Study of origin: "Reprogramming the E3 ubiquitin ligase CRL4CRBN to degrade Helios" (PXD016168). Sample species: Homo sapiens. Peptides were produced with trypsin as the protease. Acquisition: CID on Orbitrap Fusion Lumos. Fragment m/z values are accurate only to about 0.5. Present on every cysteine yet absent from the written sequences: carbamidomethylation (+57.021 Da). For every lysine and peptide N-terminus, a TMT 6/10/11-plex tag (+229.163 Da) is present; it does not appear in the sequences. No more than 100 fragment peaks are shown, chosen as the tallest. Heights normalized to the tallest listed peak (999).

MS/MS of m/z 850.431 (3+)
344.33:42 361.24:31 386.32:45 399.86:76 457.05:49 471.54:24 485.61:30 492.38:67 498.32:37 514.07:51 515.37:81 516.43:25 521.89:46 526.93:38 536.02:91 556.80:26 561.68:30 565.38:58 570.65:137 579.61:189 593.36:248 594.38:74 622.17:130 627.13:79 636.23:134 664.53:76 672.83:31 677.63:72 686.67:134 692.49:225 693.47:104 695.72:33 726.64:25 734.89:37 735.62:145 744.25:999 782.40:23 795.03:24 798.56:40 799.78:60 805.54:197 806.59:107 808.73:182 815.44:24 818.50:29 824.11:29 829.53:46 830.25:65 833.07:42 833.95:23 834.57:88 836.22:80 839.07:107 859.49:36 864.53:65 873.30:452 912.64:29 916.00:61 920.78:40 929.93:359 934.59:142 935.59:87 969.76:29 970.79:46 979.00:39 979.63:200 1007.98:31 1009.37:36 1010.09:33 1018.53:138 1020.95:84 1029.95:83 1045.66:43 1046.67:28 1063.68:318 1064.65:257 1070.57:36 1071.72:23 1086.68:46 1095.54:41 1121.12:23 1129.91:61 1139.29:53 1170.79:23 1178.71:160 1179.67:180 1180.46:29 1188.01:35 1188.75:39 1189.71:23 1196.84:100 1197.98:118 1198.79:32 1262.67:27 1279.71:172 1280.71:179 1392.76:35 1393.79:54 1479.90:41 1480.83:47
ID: REPGENGTSLTDEELVTMSVR (confident, 99%)
Calculated mass: 2548.2642 Da
Matched intensity: 57%
Bonds covered: 15 of 20
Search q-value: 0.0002
From protein: Transcription factor MafG (MAFG, O15525)
Residues: 15-35
Stretches of unproven order: P3-E5, G7-T8, S19-R21
Peak annotations:
b12++: 744.25
b14++: 873.30
b15++: 929.93
y9+: 1063.68
y9+ M+1: 1064.65
y5+: 593.36
y6+: 692.49
y7+: 805.54
b9++: 579.61
b13++: 808.73
y11+: 1279.71
y10+: 1178.71
y8+: 934.59
b11++: 686.67
b10++: 636.23
y7+ M+1: 806.59
y6+ M+1: 693.47
b8++: 536.02
y8+ M+1: 935.59
b17++: 1029.95
b2+: 515.37
y4+: 492.38
y13+ M+1: 1480.83
b1+: 386.32
y9-H2O+: 1045.66
y13+: 1479.90
b5+: 798.56
b2-NH3+: 498.32
b8+: 1070.57
y12+: 1392.76
y3+: 361.24
b6+: 912.64
b2+ M+1: 516.43
b8+ M+1: 1071.72